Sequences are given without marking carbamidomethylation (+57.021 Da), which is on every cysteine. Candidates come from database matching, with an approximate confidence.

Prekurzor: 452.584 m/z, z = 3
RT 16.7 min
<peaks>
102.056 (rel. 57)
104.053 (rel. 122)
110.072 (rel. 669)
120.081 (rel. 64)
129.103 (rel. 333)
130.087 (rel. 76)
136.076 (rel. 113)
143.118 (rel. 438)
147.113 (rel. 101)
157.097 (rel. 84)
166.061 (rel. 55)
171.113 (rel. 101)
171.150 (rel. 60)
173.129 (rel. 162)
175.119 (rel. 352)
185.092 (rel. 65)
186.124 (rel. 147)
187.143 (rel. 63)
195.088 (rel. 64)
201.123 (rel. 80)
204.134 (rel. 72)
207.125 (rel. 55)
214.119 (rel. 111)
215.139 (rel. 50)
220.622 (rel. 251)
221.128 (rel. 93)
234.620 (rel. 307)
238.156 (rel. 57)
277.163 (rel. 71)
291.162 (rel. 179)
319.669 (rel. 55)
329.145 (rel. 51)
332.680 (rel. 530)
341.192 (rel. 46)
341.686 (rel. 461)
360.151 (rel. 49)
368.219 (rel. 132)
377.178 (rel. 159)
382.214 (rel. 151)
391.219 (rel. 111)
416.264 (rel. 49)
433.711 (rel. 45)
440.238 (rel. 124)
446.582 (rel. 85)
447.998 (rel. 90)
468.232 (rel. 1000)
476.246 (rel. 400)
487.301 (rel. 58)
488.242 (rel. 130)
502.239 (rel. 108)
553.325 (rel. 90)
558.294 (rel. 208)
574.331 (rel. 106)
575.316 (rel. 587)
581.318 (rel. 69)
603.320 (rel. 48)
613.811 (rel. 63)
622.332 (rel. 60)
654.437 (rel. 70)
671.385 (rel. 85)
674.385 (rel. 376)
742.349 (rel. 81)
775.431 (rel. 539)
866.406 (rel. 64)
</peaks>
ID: RSSHITVVVSDR
ID confidence: firm
Modified residues: none | Monoisotopic mass: 1354.7317 Da | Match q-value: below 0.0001 | From protein: Large ribosomal subunit protein uL22 (rplV, Q7MYF6) | Protein's organism: Photorhabdus laumondii | Precursor neutral mass: 1354.730 Da
Marked peaks:
468.232 b4
110.072 H immonium
575.316 y5
775.431 y7
332.680 b6-H2O 2+
341.686 b6 2+
476.246 y4
674.385 y6
175.119 y1
234.620 b4 2+
558.294 y5-NH3
291.162 b5 2+
173.129 int(TV-CO)
377.178 y3
382.214 b7-H2O 2+
440.238 a4
391.219 b7 2+
553.325 a5
446.582 parent-H2O 3+
201.123 int(TV)
581.318 b5
187.143 int(IT-CO)
215.139 int(IT)
360.151 y3-NH3

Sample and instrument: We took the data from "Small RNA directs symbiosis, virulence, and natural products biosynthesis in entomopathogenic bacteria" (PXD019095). Material from Photorhabdus laumondii was analysed. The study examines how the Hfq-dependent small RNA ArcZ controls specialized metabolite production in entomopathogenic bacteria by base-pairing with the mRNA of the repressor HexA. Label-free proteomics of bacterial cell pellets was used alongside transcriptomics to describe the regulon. The proteins underwent trypsin digestion. The spectra were recorded on Q Exactive.